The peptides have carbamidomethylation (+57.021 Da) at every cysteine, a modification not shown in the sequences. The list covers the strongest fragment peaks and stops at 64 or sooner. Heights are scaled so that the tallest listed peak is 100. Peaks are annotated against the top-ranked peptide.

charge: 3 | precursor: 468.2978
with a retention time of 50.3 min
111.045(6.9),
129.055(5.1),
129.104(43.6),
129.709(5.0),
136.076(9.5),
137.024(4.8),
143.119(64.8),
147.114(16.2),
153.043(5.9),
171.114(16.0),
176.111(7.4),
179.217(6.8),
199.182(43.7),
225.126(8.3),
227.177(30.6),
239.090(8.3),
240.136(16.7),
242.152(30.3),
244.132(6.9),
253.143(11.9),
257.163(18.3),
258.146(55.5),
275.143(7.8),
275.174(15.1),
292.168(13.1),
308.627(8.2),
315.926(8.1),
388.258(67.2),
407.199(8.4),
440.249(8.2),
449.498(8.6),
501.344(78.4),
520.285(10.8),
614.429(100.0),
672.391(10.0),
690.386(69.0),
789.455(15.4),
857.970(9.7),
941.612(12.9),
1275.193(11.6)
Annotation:
147.114: y1 +K
275.174: y2 +Q
388.258: y3 +L
501.344: y4 +L
614.429: y5 +L
941.612: y8 +DLV
171.114: b2 +AV
690.386: b6
789.455: b7 +V
129.104: y1-H2O
257.163: y2-H2O
258.146: y2-NH3
143.119: a2
199.182: internal LL-CO
227.177: internal LL
242.152: internal LQ
244.132: internal KD
292.168: internal YK
407.199: internal YKD
520.285: internal YKDL
136.076: imm. Y
Rank 1: AVYKDLVLLLQK, probability 99%
Modifications: none
Calculated monoisotopic mass: 1401.8595 Da
Explained intensity: 82%
Cleavages seen: 8 of 11
Neutral mass: 1401.872 Da

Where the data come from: Sample species: Homo sapiens. Digestion of the proteins employed trypsin. The spectra were recorded with HCD fragmentation.